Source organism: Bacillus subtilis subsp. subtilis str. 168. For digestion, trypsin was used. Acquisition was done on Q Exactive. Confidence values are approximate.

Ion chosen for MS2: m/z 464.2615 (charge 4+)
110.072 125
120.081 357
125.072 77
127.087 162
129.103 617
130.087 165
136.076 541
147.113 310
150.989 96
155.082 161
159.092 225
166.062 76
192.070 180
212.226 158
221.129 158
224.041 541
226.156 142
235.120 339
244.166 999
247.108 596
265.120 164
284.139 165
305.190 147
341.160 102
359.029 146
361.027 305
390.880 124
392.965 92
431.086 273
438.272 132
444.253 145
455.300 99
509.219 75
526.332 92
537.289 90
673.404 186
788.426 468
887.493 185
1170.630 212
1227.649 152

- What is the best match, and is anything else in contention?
  KIVNATGPWVDQLREK
Posterior probability: 99%

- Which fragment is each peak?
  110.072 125 ?
120.081 357 ?
125.072 77 ?
127.087 162 ?
129.103 617 y1-H2O
130.087 165 y1-NH3
136.076 541 ?
147.113 310 y1
150.989 96 ?
155.082 161 ?
159.092 225 W immonium
166.062 76 ?
192.070 180 ?
212.226 158 ?
221.129 158 ?
224.041 541 ?
226.156 142 ?
235.120 339 ?
244.166 999 ?
247.108 596 ?
265.120 164 ?
284.139 165 ?
305.190 147 b6-H2O^2+
341.160 102 internal GPW
359.029 146 ?
361.027 305 ?
390.880 124 y9^3+
392.965 92 ?
431.086 273 ?
438.272 132 b4-NH3
444.253 145 y7^2+
455.300 99 b4
509.219 75 ?
526.332 92 b5
537.289 90 y8^2+
673.404 186 y5
788.426 468 y6
887.493 185 y7
1170.630 212 y9
1227.649 152 y10

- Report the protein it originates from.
  Aerobic glycerol-3-phosphate dehydrogenase (glpD, P18158), residues 227 to 242.

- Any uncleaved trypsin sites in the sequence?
  2 missed, following K1 and R14.